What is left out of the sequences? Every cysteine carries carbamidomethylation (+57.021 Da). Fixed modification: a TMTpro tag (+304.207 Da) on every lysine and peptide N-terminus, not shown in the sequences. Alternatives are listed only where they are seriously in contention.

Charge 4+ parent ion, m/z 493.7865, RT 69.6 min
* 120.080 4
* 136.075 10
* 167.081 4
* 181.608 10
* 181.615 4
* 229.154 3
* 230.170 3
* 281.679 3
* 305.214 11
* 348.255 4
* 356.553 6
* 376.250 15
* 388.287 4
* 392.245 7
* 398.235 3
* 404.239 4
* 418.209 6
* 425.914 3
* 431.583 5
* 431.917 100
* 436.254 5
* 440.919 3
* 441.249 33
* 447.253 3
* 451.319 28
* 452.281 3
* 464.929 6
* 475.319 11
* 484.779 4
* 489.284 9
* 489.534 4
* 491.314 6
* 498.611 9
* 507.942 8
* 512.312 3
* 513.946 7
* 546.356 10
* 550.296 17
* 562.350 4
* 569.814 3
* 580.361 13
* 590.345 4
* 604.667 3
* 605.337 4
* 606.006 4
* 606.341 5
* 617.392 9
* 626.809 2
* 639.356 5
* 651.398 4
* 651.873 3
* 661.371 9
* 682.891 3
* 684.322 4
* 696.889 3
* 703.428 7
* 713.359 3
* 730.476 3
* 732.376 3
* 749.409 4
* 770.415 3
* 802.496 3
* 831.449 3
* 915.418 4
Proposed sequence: AVAALLTIPEAEK and a calcium ion in place of two protons (+37.947 Da), position not fixed by the fragments
Assignment confidence: high
Protein: Cullin-associated NEDD8-dissociated protein 1 (CAND1, Q86VP6) | Residues: 1179-1191 | Protein's organism: Homo sapiens | Observed mass: 1971.117 Da
Fragment ions: y1 at 451.319, b1 at 376.250, y2 at 580.361, cleaved tag at 305.214, b2 at 475.319, b3 at 546.356, b4 at 617.392, p-H2O(4+) at 489.284, y3 at 651.398, a1 at 348.255, p-NH3(4+) at 489.534, y2-H2O at 562.350, y11(2+) at 749.409, b5 at 730.476, y2-H2O(2+) at 281.679

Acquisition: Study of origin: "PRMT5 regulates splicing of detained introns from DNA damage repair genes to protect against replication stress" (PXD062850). Sample source (organism): Homo sapiens. The sample: material: Merkel cell carcinoma cells. Digestion was done with trypsin. Data were collected with HCD fragmentation on Orbitrap Eclipse.